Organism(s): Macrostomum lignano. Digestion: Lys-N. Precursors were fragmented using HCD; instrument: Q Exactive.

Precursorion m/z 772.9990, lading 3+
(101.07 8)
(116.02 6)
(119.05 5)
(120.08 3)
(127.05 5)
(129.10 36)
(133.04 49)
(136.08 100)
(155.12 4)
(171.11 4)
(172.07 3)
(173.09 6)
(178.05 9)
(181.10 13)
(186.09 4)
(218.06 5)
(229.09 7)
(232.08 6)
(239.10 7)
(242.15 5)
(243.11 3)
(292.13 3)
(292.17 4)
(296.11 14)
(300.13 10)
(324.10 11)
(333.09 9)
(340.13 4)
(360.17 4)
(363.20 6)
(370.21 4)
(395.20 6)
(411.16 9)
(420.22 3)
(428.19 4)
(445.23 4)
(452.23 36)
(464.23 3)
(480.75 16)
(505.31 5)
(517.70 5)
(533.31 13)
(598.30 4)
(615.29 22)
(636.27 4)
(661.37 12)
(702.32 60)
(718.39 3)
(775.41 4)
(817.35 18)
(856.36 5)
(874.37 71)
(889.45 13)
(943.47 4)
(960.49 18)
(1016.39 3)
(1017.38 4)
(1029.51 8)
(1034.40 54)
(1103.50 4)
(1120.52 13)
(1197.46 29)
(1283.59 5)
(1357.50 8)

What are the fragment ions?
| m/z | ion |
|---|---|
| 239.10 | y2 |
| 395.20 | y3 |
| 452.23 | y4 |
| 615.29 | y5 |
| 702.32 | y6 |
| 817.35 | y7 |
| 874.37 | y8 |
| 1034.40 | y9 |
| 517.70 | y9^2 |
| 1197.46 | y10 |
| 1357.50 | y11 |
| 292.17 | b2 |
| 363.20 | b3 |
| 420.22 | b4 |
| 533.31 | b5 |
| 661.37 | b6 |
| 718.39 | b7 |
| 775.41 | b8 |
| 889.45 | b9 |
| 445.23 | b9^2 |
| 960.49 | b10 |
| 480.75 | b10^2 |
| 1120.52 | b11 |
| 1283.59 | b12 |
| 856.36 | y8-H2O |
| 1016.39 | y9-H2O |
| 1017.38 | y9-NH3 |
| 943.47 | b10-NH3 |
| 1103.50 | b11-NH3 |
| 505.31 | a5 |
| 171.11 | internal-GL |
| 172.07 | internal-GN |
| 186.09 | internal-QG |
| 218.06 | internal-C(cam)G |
| 229.09 | internal-GGN |
| 232.08 | internal-AC(cam) |
| 242.15 | internal-LQ |
| 243.11 | internal-QGG |
| 292.13 | internal-YAG |
| 296.11 | internal-C(cam)Y-CO |
| 300.13 | internal-GGNA |
| 324.10 | internal-C(cam)Y |
| 333.09 | internal-C(cam)GD |
| 370.21 | internal-AGLQ |
| 464.23 | internal-SYGR |
| 101.07 | imm(Q) |
| 133.04 | imm(C(cam)) |
| 136.08 | imm(Y) |

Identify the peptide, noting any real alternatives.
KYAGLQGGNAC(cam)YC(cam)GDSYGRYG (99%)

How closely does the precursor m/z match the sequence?
By calculation the m/z is 772.9969, which means an error of +2.7 ppm.

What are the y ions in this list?
y2, y3, y4, y5, y6, y7, y8, y9, y10 and y11.

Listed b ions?
b2, b3, b4, b5, b6, b7, b8, b9, b10, b11 and b12.

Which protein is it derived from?
WSC domain-containing protein (BOX15_Mlig032065g1, A0A267G580), residues 1139 to 1159 (shared; other genes: 5).